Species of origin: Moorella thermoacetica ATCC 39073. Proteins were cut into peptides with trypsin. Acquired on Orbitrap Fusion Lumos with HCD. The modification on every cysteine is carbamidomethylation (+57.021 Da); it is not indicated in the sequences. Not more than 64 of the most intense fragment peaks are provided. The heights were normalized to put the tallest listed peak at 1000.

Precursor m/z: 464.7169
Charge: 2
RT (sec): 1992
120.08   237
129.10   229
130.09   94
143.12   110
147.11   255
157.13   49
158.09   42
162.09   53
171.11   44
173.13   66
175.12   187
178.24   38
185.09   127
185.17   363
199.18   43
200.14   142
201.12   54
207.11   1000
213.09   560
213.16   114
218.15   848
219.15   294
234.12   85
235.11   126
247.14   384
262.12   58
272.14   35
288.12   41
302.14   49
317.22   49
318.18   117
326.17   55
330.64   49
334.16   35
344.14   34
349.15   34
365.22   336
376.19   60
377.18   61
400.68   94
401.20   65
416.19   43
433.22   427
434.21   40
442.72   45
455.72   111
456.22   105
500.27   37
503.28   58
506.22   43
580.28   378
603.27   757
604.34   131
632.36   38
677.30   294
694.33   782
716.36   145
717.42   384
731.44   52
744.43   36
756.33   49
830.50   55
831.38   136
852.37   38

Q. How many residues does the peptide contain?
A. 8 amino acid residues.

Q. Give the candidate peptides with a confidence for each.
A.
1. SFNFGSNR (99%)

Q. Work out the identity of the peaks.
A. {"120.08": "Imm-F", "158.09": "y1-NH3", "175.12": "y1", "207.11": "a2", "235.11": "b2", "272.14": "y2-NH3", "349.15": "b3", "376.19": "y3", "416.19": "y4-NH3", "433.22": "y4", "580.28": "y5", "677.30": "y6-NH3", "694.33": "y6"}
Another precursor seems to contribute: VILTADVAK/2 at m/z 465.29, with y1 147.11, b2 213.16, y2 218.15, y3 317.22, y5 503.28, y7 717.42, y8 830.50